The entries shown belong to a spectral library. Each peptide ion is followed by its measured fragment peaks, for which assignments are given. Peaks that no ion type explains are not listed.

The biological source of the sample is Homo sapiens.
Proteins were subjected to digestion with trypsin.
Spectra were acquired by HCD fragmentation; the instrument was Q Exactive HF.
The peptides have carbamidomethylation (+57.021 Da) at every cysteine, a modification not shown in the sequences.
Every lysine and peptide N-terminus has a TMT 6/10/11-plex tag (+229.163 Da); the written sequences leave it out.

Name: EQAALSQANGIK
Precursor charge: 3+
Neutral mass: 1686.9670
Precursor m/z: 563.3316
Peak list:
	172.0717 : 7 (internal NG)
	183.1129 : 3 (internal LS-H2O)
	185.1273 : 3 (internal AL)
	198.0874 : 3 (internal SQ-H2O)
	200.1030 : 3 (internal QA)
	201.1234 : 3 (internal LS)
	216.0980 : 10 (internal SQ)
	230.1702 : 32 (tag ion)
	243.1088 : 4 (internal ANG)
	287.1351 : 2 (internal SQA)
	359.2127 : 12 (b1+)
	376.2756 : 63 (y1+)
	459.2764 : 3 (a2+)
	487.2714 : 29 (b2+)
	489.3599 : 13 (y2+)
	546.3817 : 22 (y3+)
	558.3088 : 70 (b3+)
	601.3511 : 13 (a4+)
	629.3459 : 100 (b4+)
	643.3981 : 9 (y4-NH3+)
	660.4245 : 20 (y4+)
	714.4344 : 14 (y5-NH3+)
	731.4612 : 11 (y5+)
	742.4297 : 29 (b5+)
	801.4662 : 3 (a6+)
	811.4510 : 14 (b6-H2O+)
	829.4615 : 8 (b6+)
	842.4931 : 3 (y6-NH3+)
	957.5202 : 3 (b7+)
//
Match confidence: near certain

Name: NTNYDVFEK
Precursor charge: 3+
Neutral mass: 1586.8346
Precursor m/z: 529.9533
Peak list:
	120.0810 : 100 (immonium F)
	136.0757 : 60 (immonium Y)
	230.1703 : 52 (tag ion)
	279.0975 : 6 (internal YD)
	316.2182 : 6 (a1+)
	344.2129 : 29 (b1+)
	376.2755 : 74 (y1+)
	417.2657 : 7 (a2+)
	427.2503 : 5 (b2-H2O+)
	445.2607 : 20 (b2+)
	487.3074 : 13 (y2-H2O+)
	505.3182 : 54 (y2+)
	515.2787 : 5 (y6++)
	541.2931 : 5 (b3-H2O+)
	542.2780 : 3 (b3-NH3+)
	559.3039 : 54 (b3+)
	652.3868 : 37 (y3+)
	694.3721 : 10 (a4+)
	722.3663 : 10 (b4+)
	751.4542 : 7 (y4+)
	820.3661 : 10 (b5-NH3+)
	837.3938 : 84 (b5+)
	936.4651 : 3 (b6+)
//
Match confidence: near certain